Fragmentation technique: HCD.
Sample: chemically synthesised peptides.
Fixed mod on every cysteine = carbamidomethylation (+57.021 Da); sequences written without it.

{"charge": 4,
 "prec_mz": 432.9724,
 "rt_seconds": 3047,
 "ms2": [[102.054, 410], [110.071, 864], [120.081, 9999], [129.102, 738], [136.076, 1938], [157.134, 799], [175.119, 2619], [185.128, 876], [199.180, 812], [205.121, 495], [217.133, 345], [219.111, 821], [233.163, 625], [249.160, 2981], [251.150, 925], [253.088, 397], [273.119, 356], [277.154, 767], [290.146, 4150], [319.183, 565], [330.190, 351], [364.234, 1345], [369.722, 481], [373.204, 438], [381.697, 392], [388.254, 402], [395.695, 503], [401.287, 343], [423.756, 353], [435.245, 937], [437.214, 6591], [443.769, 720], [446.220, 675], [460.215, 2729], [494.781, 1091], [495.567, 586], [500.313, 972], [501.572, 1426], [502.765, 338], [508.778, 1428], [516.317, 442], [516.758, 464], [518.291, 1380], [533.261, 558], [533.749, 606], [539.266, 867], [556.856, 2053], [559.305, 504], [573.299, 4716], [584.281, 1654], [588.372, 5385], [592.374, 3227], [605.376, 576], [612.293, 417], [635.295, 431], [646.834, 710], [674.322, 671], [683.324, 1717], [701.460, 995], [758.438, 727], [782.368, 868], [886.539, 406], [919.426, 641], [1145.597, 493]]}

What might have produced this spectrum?
LLHFARMFEFFDR
Conf.: confident

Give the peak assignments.
102.054 imm(E), 110.071 imm(H), 120.081 imm(F), 175.119 y1, 199.180 a2, 219.111 y3^2, 251.150 internal LH, 273.119 y2-NH3, 290.146 y2, 364.234 b3, 369.722 b6^2, 435.245 b7^2, 437.214 y3, 501.572 y11^3, 508.778 b8^2, 539.266 y12^3, 573.299 b9^2, 584.281 y4, 646.834 b10^2, 674.322 y10-H2O^2, 683.324 y10^2, 1145.597 b9

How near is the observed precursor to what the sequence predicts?
theoretical_mz=432.9724; error=-0.1 ppm.